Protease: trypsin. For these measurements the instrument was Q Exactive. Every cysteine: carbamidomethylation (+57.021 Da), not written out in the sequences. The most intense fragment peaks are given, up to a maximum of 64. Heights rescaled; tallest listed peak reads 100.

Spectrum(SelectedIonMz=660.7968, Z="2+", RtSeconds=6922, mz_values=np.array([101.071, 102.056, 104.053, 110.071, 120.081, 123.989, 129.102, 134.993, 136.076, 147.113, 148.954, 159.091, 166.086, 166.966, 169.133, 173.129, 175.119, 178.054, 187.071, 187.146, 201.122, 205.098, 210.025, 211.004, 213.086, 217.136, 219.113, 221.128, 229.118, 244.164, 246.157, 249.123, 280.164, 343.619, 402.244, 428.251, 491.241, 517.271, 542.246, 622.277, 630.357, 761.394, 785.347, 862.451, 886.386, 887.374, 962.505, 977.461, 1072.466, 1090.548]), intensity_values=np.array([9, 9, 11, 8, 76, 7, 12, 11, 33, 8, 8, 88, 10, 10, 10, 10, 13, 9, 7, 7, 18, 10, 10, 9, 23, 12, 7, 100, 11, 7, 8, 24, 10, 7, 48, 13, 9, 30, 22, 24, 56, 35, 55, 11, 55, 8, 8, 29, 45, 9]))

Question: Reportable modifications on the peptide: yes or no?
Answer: No, nothing to report.

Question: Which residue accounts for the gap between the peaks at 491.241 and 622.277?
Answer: Measured gap 131.036 versus residue mass 131.040: a match to methionine (M).

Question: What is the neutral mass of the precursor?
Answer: The neutral mass is 1319.579 Da, from (m/z − 1.00728) × 2.

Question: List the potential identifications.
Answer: TFWTYMMNAR
P(correct): 0.99

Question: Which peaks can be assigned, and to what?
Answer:
104.053 → immonium M
120.081 → immonium F
136.076 → immonium Y
159.091 → immonium W
175.119 → y1
221.128 → a2
246.157 → y2
249.123 → b2
491.241 → y4
622.277 → y5
785.347 → y6
886.386 → y7
1072.466 → y8

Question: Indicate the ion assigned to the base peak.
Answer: Peak m/z 221.128 -> a2: the first 2 residues (TF), charge 1+, minus CO.

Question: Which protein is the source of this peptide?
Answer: DNA repair nuclease/redox regulator APEX1 (APEX1, P27695), residues 265 to 274.